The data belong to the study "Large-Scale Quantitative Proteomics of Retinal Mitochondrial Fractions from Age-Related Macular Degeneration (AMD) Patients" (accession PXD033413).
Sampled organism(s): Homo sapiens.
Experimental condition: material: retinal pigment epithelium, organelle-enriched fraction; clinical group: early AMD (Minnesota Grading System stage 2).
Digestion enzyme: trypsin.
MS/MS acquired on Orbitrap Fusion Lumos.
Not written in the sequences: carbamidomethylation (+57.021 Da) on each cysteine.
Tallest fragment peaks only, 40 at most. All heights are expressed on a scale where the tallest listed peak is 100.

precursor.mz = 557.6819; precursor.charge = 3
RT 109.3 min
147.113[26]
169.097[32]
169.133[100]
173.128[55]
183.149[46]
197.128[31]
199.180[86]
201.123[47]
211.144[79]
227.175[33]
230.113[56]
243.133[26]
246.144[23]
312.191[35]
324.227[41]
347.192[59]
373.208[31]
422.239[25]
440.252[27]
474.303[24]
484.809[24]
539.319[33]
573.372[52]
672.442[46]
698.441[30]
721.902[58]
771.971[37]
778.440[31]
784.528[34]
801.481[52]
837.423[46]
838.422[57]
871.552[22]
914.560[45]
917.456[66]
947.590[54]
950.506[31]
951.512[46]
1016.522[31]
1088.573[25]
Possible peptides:
* KFLLLGLRPFIPEK (confidence 90%)
Mods: none | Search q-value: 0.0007 | Residues whose order the peaks leave open: F2-G6, L7-I11
Assignments: 147.113 is y1; 373.208 is y3; 672.442 is b6; 698.441 is b12²⁺; 771.971 is y13²⁺